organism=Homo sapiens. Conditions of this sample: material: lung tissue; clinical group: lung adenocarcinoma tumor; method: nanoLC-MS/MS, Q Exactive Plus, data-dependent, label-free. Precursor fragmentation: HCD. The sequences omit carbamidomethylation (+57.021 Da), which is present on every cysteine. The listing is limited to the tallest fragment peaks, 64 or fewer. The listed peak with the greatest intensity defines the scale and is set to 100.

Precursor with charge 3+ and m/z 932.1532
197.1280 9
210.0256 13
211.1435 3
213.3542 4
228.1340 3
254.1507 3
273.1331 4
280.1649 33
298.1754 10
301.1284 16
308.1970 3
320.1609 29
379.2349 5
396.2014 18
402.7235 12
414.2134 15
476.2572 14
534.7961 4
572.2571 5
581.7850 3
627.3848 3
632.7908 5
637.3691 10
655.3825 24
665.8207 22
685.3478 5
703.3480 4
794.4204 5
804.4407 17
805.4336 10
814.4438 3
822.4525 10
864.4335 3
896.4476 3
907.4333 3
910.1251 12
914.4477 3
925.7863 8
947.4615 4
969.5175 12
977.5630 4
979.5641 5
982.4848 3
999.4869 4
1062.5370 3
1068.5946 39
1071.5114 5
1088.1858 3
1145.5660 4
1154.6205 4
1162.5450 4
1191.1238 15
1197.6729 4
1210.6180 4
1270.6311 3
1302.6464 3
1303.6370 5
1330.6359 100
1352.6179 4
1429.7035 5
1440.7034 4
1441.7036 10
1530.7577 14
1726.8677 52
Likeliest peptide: HYIPPLTFVPVTVPAYWQIHMER
How sure: 99%
PTMs: none
Elemental formula: C135H196N32O31S
Monoisotopic mass: 2793.4465 Da
Share of listed intensity explained: 71%
Bonds covered: 12 of 22
Protein: Napsin-A (NAPSA, O96009)
Protein positions: 242-264
Species: Homo sapiens
Residues whose order the peaks leave open: H1-Y2, P4-T7, P10-V11, P14-A15, W17-Q18, H20-R23
Fragment annotation: internal VP 197.1280, internal IP 211.1435, a2 273.1331, internal PVT-H2O 280.1649, internal PVT 298.1754, b2 301.1284, internal IPP 308.1970, b3-H2O 396.2014, b7-H2O++ 402.7235, b3 414.2134, b8-H2O++ 476.2572, b9++ 534.7961, y4 572.2571, y8++ 581.7850, internal PPLTFV 655.3825, y10++ 665.8207, y5 685.3478, y20+++ 794.4204, b7-H2O 804.4407, b7 822.4525, b8 969.5175, y7 999.4869, b9 1068.5946, y8 1162.5450, y20++ 1191.1238, y10 1330.6359, y11 1429.7035, y12 1530.7577, y14 1726.8677